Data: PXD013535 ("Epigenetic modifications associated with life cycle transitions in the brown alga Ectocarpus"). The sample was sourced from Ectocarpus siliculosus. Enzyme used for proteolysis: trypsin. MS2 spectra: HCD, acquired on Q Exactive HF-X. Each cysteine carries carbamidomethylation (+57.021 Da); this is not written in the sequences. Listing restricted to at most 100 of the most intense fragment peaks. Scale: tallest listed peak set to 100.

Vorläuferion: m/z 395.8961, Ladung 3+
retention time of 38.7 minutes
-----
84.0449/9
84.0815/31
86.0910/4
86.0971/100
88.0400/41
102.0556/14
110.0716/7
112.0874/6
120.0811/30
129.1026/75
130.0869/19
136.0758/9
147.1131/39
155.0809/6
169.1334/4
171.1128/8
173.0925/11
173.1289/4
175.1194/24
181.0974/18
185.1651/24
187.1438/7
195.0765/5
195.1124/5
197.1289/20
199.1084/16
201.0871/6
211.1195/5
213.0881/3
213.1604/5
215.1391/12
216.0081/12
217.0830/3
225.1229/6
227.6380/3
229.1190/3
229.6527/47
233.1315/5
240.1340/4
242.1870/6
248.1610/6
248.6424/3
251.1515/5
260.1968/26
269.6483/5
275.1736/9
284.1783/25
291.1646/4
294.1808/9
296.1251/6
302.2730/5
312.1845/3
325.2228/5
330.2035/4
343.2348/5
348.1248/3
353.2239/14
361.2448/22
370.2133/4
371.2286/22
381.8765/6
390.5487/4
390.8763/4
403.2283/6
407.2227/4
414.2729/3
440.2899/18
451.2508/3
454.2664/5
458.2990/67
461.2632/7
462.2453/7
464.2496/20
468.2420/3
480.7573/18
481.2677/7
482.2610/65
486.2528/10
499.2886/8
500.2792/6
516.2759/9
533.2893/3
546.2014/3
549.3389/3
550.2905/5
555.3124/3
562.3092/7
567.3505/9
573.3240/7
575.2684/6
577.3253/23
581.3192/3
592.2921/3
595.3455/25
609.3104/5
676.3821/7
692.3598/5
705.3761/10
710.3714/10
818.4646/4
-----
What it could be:
1) ELKEIDPTIK 0.99
Theoretical neutral mass: 1184.6653 Da
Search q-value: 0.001
Protein: protein disulfide-isomerase (Pdi5, D8LG24)
Residues: 214-223
Organism: Ectocarpus siliculosus
Precursor neutral mass: 1184.666 Da
Assignments: 147.1131 [y1]; 260.1968 [y2]; 361.2448 [y3]; 458.2990 [y4]; 229.6527 [y4++]; 573.3240 [y5]; 371.2286 [b3]; 129.1026 [y1-H2O]; 130.0869 [y1-NH3]; 242.1870 [y2-H2O]; 440.2899 [y4-H2O]; 555.3124 [y5-H2O]; 225.1229 [b2-H2O]; 482.2610 [b4-H2O]; 595.3455 [b5-H2O]; 710.3714 [b6-H2O]; 102.0556 [a1]; 215.1391 [a2]; 343.2348 [a3]; 171.1128 [PT-CO internal]; 181.0974 [PT-H2O internal]; 199.1084 [PT internal]; 213.0881 [DP internal]; 229.1190 [ID internal]; 486.2528 [KEID internal]; 84.0449 [imm E-H2O]; 84.0815 [imm K-NH3]; 86.0971 [imm L/I]; 88.0400 [imm D]